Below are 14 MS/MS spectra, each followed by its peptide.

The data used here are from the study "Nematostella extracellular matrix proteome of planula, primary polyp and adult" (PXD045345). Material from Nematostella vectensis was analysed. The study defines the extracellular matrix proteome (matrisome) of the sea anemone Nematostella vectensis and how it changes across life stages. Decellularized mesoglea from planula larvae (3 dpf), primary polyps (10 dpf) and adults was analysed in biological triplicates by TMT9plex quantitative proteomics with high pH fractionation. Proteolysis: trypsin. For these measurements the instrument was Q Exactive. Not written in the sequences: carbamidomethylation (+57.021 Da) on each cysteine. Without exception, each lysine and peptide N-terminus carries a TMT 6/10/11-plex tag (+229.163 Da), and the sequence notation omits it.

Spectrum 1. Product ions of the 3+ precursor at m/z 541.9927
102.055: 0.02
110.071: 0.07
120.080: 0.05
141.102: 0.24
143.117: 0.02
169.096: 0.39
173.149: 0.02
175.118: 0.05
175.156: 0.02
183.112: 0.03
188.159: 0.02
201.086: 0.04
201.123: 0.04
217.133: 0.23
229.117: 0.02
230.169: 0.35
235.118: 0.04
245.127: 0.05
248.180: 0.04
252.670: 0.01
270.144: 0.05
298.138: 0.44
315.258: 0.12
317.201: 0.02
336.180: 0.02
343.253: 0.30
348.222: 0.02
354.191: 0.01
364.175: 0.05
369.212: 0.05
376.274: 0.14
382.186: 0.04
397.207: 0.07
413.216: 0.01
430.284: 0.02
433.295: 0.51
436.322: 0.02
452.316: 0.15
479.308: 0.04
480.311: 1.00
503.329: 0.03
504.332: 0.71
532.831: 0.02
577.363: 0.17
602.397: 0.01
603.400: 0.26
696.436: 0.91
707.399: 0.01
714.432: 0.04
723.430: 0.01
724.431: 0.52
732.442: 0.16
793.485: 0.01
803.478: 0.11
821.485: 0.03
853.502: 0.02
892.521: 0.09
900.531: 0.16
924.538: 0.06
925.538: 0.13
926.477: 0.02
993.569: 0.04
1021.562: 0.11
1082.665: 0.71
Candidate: IHPFPAEVAGK
Assignment confidence: near certain
Next best: none
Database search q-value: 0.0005
Interpreted peaks:
ion	m/z
b2+	480.311
a4+	696.436
y3+	504.332
b4+	724.431
y2+	433.295
int PAE	298.138
int PA	169.096
cleaved tag	230.169
b1+	343.253
y4+	603.400
int PA-CO	141.102
int PF-CO	217.133
b3+	577.363
y7+	900.531
y5+	732.442
a2+	452.316
y1+	376.274
a1+	315.258
y6+	803.478
b7+	1021.562
b6+	892.521
imm(H)	110.071
int PAEV	397.207
imm(F)	120.080
int PF	245.127
int HP	235.118
int EV-CO	201.123
int HPF	382.186
int AE	201.086
y5-H2O+	714.432
a7+	993.569
b5+	821.485
int EV	229.117
imm(E)	102.055
y3++	252.670
a5+	793.485
int PFPA	413.216

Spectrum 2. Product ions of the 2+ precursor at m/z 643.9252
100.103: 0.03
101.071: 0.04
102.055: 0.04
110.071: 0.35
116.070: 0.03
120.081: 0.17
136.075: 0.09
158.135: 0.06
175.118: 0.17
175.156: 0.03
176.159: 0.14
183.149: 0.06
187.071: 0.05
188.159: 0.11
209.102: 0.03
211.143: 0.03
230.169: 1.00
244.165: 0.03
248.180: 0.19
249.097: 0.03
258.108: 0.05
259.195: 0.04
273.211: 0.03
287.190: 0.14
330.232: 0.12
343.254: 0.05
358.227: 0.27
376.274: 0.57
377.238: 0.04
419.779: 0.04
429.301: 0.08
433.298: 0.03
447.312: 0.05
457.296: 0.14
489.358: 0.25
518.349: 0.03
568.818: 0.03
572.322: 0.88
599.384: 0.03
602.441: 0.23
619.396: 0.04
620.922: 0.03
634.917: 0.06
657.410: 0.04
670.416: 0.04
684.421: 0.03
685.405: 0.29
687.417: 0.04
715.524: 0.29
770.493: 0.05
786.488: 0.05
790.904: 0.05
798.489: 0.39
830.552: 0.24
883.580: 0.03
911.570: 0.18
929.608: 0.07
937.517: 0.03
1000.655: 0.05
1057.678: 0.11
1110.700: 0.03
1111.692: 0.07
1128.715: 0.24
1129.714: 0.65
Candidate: GAVDILLK
Assignment confidence: near certain
Next best: none
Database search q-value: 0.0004
Interpreted peaks:
ion	m/z
cleaved tag	230.169
b4+	572.322
y1+	376.274
b6+	798.489
y4+	715.524
b5+	685.405
b2+	358.227
y2+	489.358
y5+	830.552
y3+	602.441
b7+	911.570
b1+	287.190
b3+	457.296
a2+	330.232
a3+	429.301
prec-H2O++	634.917
y7+	1000.655
a6+	770.493
a5+	657.410
a1+	259.195
a7+	883.580

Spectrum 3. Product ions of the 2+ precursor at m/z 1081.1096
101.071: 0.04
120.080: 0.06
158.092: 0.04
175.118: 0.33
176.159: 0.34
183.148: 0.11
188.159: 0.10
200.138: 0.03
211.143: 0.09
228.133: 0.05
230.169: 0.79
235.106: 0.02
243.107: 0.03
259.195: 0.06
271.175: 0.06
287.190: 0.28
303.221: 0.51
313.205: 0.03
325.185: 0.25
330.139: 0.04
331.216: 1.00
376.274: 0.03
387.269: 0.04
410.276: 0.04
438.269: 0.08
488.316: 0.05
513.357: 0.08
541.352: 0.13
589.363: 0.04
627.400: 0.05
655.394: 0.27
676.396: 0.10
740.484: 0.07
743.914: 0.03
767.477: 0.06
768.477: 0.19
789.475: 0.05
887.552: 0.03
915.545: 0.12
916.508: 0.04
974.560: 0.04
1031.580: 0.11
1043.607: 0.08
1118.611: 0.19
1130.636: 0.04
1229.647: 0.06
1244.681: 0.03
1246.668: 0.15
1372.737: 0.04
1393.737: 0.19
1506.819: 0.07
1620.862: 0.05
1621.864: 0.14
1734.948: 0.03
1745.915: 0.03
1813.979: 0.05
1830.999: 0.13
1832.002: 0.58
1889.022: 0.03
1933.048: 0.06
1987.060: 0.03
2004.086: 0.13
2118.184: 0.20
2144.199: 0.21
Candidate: TPLNLFQSGGQISTTVLR
Assignment confidence: near certain
Next best: none
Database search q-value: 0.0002
Interpreted peaks:
ion	m/z
b1+	331.216
cleaved tag	230.169
a1+	303.221
y1+	175.118
b4+	655.394
int PLN	325.185
b5+	768.477
y13+	1393.737
y11+	1118.611
y12+	1246.668
y17+	1830.999
b3+	541.352
b6+	915.545
int PL-CO	183.148
y10+	1031.580
y6+	676.396
int PL	211.143
b7+	1043.607
a3+	513.357
int PLNL	438.269
a5+	740.484
y14+	1506.819
y12-NH3+	1229.647
y2-NH3+	271.175
imm(F)	120.080
y7+	789.475
a4+	627.400
int LN	228.133
y4+	488.316
y15+	1620.862
y17-NH3+	1813.979
y5+	589.363
y1-NH3+	158.092
y9+	974.560
b8+	1130.636
int QSGG	330.139
y3+	387.269
imm(Q)	101.071
b11+	1372.737
int GGQ	243.107
int LN-CO	200.138
a6+	887.552
b10+	1244.681

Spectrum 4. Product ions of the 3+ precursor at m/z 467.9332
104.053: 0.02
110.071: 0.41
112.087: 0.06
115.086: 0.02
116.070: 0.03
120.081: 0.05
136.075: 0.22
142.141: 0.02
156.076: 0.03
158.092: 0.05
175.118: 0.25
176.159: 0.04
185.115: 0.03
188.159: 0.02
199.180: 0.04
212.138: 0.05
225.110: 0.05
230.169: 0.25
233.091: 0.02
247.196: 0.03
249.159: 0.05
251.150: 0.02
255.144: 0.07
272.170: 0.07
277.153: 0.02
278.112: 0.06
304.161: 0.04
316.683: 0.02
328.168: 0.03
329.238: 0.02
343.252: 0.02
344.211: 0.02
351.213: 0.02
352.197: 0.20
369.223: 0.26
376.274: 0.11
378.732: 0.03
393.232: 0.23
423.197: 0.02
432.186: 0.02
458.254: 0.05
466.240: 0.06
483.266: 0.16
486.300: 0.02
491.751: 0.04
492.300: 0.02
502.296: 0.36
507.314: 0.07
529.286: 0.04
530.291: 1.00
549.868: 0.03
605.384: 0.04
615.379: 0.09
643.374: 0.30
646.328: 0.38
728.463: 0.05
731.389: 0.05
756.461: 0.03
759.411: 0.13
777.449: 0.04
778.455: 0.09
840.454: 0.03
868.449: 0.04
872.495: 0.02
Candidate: YHLIYNPPR
Assignment confidence: near certain
Next best: none
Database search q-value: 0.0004
Interpreted peaks:
ion	m/z
b2+	530.291
imm(H)	110.071
y5+	646.328
a2+	502.296
b3+	643.374
y3+	369.223
y1+	175.118
cleaved tag	230.169
b1+	393.232
imm(Y)	136.075
y3-NH3+	352.197
y4+	483.266
y6+	759.411
a3+	615.379
y2-NH3+	255.144
y2+	272.170
imm(R-NH3)	112.087
y4-NH3+	466.240
int YN	278.112
a4+	728.463
y1-NH3+	158.092
int IY-CO	249.159
y3++	185.115
b4+	756.461
b4++	378.732
y3-H2O+	351.213
int IY	277.153
y7+	872.495
int HL	251.150

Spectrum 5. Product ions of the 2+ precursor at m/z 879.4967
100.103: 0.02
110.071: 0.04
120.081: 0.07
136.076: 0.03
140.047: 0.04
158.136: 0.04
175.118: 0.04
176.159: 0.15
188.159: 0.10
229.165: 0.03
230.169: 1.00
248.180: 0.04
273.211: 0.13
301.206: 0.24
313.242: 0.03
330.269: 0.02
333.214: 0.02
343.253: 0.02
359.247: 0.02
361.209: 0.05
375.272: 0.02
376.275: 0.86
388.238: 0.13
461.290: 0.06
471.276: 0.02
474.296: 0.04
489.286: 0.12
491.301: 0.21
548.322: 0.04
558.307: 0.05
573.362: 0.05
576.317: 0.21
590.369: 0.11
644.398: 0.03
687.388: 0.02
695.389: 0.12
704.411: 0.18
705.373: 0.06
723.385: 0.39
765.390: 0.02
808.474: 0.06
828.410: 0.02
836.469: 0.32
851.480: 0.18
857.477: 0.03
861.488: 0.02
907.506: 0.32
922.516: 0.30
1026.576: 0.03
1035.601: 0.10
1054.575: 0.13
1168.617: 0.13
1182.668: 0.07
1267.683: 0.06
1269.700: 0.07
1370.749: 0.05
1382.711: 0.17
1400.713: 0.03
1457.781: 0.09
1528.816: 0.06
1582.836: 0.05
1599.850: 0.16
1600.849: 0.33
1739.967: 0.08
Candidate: ASTSFIAFNVDK
Assignment confidence: near certain
Next best: none
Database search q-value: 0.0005
Interpreted peaks:
ion	m/z
cleaved tag	230.169
y1+	376.275
b5+	723.385
b6+	836.469
b7+	907.506
y6+	922.516
b1+	301.206
b4+	576.317
y2+	491.301
y4+	704.411
y5+	851.480
b11+	1382.711
a1+	273.211
b2+	388.238
b8+	1054.575
b9+	1168.617
b3+	489.286
a5+	695.389
y3+	590.369
y7+	1035.601
y11+	1457.781
y9+	1269.700
y8+	1182.668
imm(F)	120.081
a6+	808.474
b10+	1267.683
b5-H2O+	705.373
a3+	461.290
b4-H2O+	558.307
y10+	1370.749
a4+	548.322
a8+	1026.576
y1-NH3+	359.247
b3-H2O+	471.276
y4-NH3+	687.388

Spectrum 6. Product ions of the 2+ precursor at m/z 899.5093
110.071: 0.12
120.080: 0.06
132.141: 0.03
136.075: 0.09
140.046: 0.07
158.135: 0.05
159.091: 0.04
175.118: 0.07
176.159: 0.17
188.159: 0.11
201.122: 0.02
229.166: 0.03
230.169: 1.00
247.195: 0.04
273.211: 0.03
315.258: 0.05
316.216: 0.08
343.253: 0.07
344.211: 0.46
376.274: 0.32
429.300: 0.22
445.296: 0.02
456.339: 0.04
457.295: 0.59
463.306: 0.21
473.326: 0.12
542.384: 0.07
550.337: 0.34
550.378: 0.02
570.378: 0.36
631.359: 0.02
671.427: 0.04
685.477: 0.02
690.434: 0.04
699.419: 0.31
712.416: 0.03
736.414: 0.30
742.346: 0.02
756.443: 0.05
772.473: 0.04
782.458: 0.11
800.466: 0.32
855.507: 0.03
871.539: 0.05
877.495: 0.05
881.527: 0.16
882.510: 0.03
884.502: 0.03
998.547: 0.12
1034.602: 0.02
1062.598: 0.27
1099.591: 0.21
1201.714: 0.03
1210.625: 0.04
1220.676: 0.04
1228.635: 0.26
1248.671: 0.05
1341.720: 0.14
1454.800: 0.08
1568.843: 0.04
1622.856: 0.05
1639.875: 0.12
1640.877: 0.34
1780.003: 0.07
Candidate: NLIETVYWSSK
Assignment confidence: near certain
Next best: none
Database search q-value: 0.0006
Interpreted peaks:
ion	m/z
cleaved tag	230.169
b2+	457.295
b1+	344.211
b3+	570.378
y3+	550.337
y1+	376.274
b5+	800.466
b4+	699.419
y4+	736.414
b7+	1062.598
y8+	1228.635
a2+	429.300
y2+	463.306
y7+	1099.591
b6-H2O+	881.527
y9+	1341.720
y6+	998.547
b5-H2O+	782.458
imm(Y)	136.075
y10+	1454.800
a1+	316.216
a3+	542.384
b8+	1248.671
a4+	671.427
y8-H2O+	1210.625
a5+	772.473
a8+	1220.676
imm(W)	159.091
b6-NH3+	882.510
a7+	1034.602
int TV	201.122
y2-H2O+	445.296

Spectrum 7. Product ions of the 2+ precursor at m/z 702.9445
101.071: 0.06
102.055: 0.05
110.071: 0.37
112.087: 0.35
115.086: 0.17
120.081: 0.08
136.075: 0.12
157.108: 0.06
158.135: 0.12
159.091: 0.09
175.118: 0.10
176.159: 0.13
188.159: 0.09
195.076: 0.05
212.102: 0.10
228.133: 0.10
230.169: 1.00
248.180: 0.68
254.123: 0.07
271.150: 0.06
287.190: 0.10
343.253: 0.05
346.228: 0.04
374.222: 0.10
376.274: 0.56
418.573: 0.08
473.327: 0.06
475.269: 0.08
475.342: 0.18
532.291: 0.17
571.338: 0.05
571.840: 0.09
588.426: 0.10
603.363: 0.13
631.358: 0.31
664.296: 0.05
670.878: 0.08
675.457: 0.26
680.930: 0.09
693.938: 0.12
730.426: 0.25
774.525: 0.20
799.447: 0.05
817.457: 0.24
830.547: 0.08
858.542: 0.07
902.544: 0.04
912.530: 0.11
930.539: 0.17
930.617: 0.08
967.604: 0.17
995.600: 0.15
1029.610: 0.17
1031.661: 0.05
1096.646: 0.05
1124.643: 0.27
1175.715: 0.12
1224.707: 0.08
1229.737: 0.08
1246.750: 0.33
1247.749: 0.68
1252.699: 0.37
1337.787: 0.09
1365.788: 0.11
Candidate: GSTGVVSLVK
Assignment confidence: near certain
Next best: none
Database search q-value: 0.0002
Interpreted peaks:
ion	m/z
cleaved tag	230.169
y1+	376.274
b5+	631.358
y4+	675.457
b6+	730.426
b7+	817.457
y5+	774.525
y2+	475.342
b8+	930.539
b9+	1029.610
b4+	532.291
a5+	603.363
prec-H2O++	693.938
b8-H2O+	912.530
b2+	374.222
y3+	588.426
b1+	287.190
y7+	930.617
b3+	475.269
y8+	1031.661
b7-H2O+	799.447
a2+	346.228
a8+	902.544

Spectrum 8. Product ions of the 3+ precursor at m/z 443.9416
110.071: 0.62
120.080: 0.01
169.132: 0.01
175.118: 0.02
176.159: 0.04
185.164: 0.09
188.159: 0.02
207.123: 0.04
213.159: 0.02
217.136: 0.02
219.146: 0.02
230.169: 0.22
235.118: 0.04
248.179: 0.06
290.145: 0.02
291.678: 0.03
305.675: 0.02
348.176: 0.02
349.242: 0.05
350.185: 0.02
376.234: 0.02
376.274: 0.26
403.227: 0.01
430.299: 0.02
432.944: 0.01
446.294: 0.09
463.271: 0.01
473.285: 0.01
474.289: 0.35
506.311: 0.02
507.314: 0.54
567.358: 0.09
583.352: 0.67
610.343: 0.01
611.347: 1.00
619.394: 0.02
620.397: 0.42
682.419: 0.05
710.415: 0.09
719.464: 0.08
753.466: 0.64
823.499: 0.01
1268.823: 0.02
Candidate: FPHVIMK
Assignment confidence: near certain
Next best: none
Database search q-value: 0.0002
Interpreted peaks:
ion	m/z
b3+	611.347
a3+	583.352
imm(H)	110.071
y2+	507.314
y3+	620.397
b2+	474.289
y1+	376.274
cleaved tag	230.169
int VI-CO	185.164
b4+	710.415
a2+	446.294
y4+	719.464
a4+	682.419
a1+	349.242
int PH-CO	207.123
int PH	235.118
int VI	213.159
imm(F)	120.080
b5+	823.499

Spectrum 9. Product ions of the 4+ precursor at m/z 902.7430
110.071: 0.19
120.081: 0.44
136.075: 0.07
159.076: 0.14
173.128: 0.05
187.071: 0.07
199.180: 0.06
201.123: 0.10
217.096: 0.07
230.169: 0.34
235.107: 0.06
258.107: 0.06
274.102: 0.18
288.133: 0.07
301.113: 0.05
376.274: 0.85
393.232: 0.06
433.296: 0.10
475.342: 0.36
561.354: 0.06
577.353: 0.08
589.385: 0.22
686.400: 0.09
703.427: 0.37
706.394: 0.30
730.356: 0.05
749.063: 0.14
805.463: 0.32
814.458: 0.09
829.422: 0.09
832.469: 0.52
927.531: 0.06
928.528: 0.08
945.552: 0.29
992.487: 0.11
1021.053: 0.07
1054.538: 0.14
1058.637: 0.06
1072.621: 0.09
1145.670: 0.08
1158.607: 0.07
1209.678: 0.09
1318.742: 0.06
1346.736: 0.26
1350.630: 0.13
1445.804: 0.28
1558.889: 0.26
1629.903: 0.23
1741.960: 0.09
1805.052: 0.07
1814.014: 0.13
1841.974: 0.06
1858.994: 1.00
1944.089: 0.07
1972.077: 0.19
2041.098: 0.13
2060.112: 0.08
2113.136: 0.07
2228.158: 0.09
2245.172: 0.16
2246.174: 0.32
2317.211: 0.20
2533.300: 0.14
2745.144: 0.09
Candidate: YALEVPGIHHVIANDISADAFSLIENNVK
Assignment confidence: near certain
Next best: none
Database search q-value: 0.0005
Interpreted peaks:
ion	m/z
b15+	1858.994
y1+	376.274
y5+	832.469
imm(F)	120.081
y4+	703.427
y2+	475.342
cleaved tag	230.169
b5+	805.463
b19+ iso1	2246.174
b4+	706.394
y6+	945.552
b11+	1445.804
b10+	1346.736
b12+	1558.889
y3+	589.385
imm(H)	110.071
b16+	1972.077
int SAD	274.102
b19+	2245.172
b19+++	749.063
int SA	159.076
b22-NH3+	2533.300
b17-H2O+	2041.098
int IS	201.123
b8+	1072.621
b9+	1209.678
y4-NH3+	686.400
y5-H2O+	814.458
b19-NH3+	2228.158
y6-NH3+	928.528
y8+	1145.670
b3+	577.353
int FS-H2O	217.096
imm(Y)	136.075
b20++	1158.607
a16+	1944.089
b17-H2O++	1021.053
b18-NH3+	2113.136
int AD	187.071
int ADA	258.107
b1+	393.232
int FS	235.107
b15-NH3+	1841.974
a10+	1318.742
y7+	1058.637
int AND	301.113
int IS-CO	173.128

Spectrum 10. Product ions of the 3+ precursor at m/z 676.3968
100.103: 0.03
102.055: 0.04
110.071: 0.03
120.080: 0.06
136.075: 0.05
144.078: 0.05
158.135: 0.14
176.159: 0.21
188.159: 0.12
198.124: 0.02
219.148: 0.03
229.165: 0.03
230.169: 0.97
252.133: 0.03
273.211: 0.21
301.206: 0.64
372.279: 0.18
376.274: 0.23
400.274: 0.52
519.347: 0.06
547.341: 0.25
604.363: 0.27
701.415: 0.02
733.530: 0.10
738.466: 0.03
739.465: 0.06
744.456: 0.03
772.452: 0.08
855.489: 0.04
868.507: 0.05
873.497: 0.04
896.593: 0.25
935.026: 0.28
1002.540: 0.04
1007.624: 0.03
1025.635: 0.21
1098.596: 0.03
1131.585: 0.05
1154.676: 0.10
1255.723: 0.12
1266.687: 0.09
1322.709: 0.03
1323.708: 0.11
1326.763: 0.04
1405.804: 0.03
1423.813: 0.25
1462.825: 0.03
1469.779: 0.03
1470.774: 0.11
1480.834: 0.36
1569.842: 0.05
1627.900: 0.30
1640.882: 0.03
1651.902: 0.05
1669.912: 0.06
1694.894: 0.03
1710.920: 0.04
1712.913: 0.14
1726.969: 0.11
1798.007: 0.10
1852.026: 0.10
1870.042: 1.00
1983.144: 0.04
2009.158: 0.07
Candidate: AVFGPATEEYKK
Assignment confidence: near certain
Next best: none
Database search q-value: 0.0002
Interpreted peaks:
ion	m/z
cleaved tag	230.169
b1+	301.206
b2+	400.274
y9+	1480.834
y10+	1627.900
b4+	604.363
b3+	547.341
y8+	1423.813
y3+	896.593
y1+	376.274
a1+	273.211
y4+	1025.635
a2+	372.279
y6+	1255.723
y11+	1726.969
y2+	733.530
y5+	1154.676
b6+	772.452
imm(F)	120.080
a3+	519.347
b11+	1651.902
imm(Y)	136.075
b9+	1131.585
b8+	1002.540
y7+	1326.763
b7+	873.497
imm(E)	102.055
b7-H2O+	855.489
y4-H2O+	1007.624
y9-H2O+	1462.825
a6+	744.456
y8-H2O+	1405.804
b5+	701.415

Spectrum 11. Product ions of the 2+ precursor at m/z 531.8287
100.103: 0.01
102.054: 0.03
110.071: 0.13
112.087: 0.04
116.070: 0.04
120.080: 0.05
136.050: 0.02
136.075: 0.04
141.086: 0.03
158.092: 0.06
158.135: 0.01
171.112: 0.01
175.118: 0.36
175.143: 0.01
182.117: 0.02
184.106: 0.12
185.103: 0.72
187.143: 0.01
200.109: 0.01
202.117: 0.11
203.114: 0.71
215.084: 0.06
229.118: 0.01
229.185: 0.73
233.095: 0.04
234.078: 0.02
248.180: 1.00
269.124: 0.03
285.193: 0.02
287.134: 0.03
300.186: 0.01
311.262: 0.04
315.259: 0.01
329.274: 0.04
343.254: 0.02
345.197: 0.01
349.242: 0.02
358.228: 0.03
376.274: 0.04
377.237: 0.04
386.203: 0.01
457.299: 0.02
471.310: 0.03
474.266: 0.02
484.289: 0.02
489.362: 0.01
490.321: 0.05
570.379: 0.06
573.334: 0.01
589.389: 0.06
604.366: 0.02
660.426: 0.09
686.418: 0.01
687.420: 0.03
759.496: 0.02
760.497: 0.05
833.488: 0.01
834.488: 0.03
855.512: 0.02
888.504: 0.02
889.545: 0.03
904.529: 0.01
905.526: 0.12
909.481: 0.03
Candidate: FLVAVER
Assignment confidence: near certain
Next best: none
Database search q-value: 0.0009
Interpreted peaks:
ion	m/z
y1+	175.118
b4+	660.426
y1-NH3+	158.092
b3+	589.389
imm(F)	120.080
b2+	490.321
b1+	377.237
imm(R-NH3)	112.087
y2-NH3+	287.134
imm(E)	102.054
a1+	349.242
y4+	474.266
b5+	759.496
y6+	686.418
y5+	573.334
y3-NH3+	386.203

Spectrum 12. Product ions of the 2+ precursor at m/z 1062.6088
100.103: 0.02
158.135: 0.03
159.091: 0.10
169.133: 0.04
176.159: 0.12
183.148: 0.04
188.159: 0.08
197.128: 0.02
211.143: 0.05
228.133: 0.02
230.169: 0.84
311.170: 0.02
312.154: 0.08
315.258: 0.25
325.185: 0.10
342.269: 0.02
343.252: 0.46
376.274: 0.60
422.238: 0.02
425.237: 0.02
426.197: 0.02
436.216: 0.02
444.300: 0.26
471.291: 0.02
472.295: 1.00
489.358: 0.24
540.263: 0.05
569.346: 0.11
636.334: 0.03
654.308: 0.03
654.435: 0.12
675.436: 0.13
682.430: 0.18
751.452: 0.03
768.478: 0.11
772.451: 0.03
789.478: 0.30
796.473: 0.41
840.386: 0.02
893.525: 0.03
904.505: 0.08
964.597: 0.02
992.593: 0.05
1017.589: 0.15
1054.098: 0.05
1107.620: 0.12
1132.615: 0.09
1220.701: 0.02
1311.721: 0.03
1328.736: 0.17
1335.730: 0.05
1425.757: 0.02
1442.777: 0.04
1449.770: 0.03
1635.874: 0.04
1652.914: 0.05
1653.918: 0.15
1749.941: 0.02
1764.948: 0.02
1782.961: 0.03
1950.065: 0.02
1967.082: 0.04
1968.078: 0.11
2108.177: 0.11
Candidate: LEPLNPVDLDNWIK
Assignment confidence: near certain
Next best: none
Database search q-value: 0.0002
Interpreted peaks:
ion	m/z
b2+	472.295
cleaved tag	230.169
y1+	376.274
b1+	343.252
b5+	796.473
y4+	789.478
a2+	444.300
a1+	315.258
y2+	489.358
b4+	682.430
y9+	1328.736
y6+	1017.589
y3+	675.436
b8+	1107.620
a4+	654.435
b3+	569.346
a5+	768.478
int PLN	325.185
imm(W)	159.091
y7+	1132.615
int PVD	312.154
y5+	904.505
prec-NH3++	1054.098
int PVDLD	540.263
b10+	1335.730
b7+	992.593
int PL	211.143
y12+	1652.914
int PL-CO	183.148
y10+	1442.777
int PV-CO	169.133
b11+	1449.770
b6+	893.525
y4-NH3+	772.451
int PVDLDN	654.308
int PLNPVD	636.334
int NPVD	426.197
int PVDL	425.237
a7+	964.597
int PV	197.128
b9+	1220.701
y10-NH3+	1425.757
int PLNP	422.238
int NPV	311.170
int LN	228.133

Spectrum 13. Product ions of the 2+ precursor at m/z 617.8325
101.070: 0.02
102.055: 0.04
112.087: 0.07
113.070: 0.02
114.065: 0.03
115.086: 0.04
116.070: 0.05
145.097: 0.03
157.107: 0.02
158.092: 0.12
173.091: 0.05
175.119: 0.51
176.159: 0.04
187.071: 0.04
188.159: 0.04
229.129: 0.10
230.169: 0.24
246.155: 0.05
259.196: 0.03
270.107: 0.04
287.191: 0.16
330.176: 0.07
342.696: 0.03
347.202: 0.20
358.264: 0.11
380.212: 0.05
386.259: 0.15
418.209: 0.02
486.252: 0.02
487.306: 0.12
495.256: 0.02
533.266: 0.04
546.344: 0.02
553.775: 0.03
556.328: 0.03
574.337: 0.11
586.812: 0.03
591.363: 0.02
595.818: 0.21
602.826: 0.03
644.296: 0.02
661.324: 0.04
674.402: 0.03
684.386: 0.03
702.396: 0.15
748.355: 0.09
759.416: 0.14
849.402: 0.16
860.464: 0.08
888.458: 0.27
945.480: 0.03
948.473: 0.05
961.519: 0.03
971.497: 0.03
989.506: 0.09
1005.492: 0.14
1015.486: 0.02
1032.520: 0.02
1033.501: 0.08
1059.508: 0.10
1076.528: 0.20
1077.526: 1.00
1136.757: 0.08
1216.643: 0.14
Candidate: GVTSQGETAR
Assignment confidence: near certain
Next best: none
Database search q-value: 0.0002
Interpreted peaks:
ion	m/z
y1+	175.119
b7+	888.458
cleaved tag	230.169
y3+	347.202
y8+	849.402
b1+	287.191
b5+	702.396
b2+	386.259
b6+	759.416
y1-NH3+	158.092
b3+	487.306
b4+	574.337
a2+	358.264
y2-NH3+	229.129
b8+	989.506
y7+	748.355
a7+	860.464
y3-NH3+	330.176
imm(R-NH3)	112.087
y9+	948.473
int TA	173.091
y2+	246.155
imm(E)	102.055
y5+	533.266
int GE	187.071
y6+	661.324
a1+	259.196
a5+	674.402
b8-H2O+	971.497
int TA-CO	145.097
b4-H2O+	556.328
b5-H2O+	684.386
y6-NH3+	644.296
a4+	546.344
y1-H2O+	157.107
imm(Q)	101.070

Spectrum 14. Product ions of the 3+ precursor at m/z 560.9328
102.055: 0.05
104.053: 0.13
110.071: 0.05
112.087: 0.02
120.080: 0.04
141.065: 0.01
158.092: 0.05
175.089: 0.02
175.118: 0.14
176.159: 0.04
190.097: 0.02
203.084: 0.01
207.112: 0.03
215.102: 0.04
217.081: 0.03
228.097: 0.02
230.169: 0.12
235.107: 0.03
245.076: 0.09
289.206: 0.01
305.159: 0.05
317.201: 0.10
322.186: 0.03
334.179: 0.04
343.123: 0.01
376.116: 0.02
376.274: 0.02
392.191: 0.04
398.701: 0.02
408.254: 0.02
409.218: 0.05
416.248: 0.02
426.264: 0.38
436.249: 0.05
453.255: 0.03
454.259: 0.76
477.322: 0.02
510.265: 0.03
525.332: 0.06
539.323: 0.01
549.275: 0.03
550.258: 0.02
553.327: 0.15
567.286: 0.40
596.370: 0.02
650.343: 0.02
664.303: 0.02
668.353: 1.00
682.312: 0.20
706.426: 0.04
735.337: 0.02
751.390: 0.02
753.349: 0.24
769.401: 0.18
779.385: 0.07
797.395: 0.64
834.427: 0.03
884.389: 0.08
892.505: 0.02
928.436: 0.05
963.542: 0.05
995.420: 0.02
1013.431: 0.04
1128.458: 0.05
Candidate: SHVDEMADGTSFR
Assignment confidence: near certain
Next best: none
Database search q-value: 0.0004
Interpreted peaks:
ion	m/z
b4+	668.353
b2+	454.259
b5+	797.395
y5+	567.286
a2+	426.264
y7+	753.349
y6+	682.312
a5+	769.401
b3+	553.327
y1+	175.118
imm(M)	104.053
cleaved tag	230.169
b1+	317.201
int DE	245.076
y8+	884.389
b5-H2O+	779.385
a3+	525.332
y10+	1128.458
b6+	928.436
imm(H)	110.071
imm(E)	102.055
y1-NH3+	158.092
y3+	409.218
y2-NH3+	305.159
b2-H2O+	436.249
y9+	1013.431
imm(F)	120.080
int VD	215.102
y3-NH3+	392.191
y4+	510.265
int SF-CO	207.112
y2+	322.186
int DE-CO	217.081
y5-H2O+	549.275
int SF	235.107
y6-H2O+	664.303
int DEM	376.116
int MA-CO	175.089
y9-H2O+	995.420
imm(R-NH3)	112.087
y7-H2O+	735.337
y5-NH3+	550.258
b4-H2O+	650.343
int MA	203.084
a1+	289.206